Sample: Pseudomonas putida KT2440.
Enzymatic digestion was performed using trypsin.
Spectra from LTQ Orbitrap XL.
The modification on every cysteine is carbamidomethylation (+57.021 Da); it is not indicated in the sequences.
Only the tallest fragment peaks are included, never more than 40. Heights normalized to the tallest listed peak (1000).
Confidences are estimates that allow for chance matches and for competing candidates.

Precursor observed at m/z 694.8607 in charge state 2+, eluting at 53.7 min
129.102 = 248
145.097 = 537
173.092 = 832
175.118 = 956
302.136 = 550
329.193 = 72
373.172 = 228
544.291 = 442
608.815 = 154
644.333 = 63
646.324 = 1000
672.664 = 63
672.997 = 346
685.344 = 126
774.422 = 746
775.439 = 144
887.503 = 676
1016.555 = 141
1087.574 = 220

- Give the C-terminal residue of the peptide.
  Arginine (R).

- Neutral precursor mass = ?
  The calculation (m/z − 1.00728) × 2 returns 1387.707 Da.

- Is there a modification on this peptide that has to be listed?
  None.

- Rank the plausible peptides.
  1. TAEAELKNASAQR: confident

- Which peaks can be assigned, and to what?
  175.118	y1
646.324	y6
774.422	y7
887.503	y8
1016.555	y9
1087.574	y10
544.291	y10(2+)
608.815	y11(2+)
644.333	y12(2+)
173.092	b2
302.136	b3
373.172	b4
145.097	a2

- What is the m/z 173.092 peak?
  m/z 173.092: b2, the first 2 residues (TA), charge 1+.

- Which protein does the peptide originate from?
  OmpA family protein (PP_1502, Q88MR7), residues 97 to 109.